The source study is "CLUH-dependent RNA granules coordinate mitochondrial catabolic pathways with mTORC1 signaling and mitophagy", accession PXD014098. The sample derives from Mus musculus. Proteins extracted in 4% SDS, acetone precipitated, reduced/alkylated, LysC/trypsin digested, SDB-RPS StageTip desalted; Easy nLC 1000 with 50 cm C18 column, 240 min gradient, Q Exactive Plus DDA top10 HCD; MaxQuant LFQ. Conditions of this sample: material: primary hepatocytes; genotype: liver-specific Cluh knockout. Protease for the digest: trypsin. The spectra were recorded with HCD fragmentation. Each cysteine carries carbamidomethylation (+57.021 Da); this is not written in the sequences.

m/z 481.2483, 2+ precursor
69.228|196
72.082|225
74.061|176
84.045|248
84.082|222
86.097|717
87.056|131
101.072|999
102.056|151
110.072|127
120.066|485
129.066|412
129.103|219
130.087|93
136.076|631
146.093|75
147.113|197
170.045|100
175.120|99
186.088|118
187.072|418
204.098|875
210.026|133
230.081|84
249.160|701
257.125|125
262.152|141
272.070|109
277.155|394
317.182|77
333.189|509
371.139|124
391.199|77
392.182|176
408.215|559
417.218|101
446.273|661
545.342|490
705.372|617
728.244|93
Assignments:
175.120: y1
262.152: y2
333.189: y3
446.273: y4
545.342: y5
705.372: y6
417.218: y7++
129.066: b2
257.125: b3
408.215: y7-H2O++
101.072: a2
72.082: Imm-V
84.045: Imm-Q-NH3
86.097: Imm-L/I
Assignment: GAQCVIASR
Confidence in the match: 99%
Next best: none found
Precursor error: +1.0 ppm | Cleavages seen: 7 of 8 | Protein: 2,4-dienoyl-CoA reductase [(3E)-enoyl-CoA-producing], mitochondrial (Decr1, Q9CQ62) | Residues the ladder does not order: G1-A2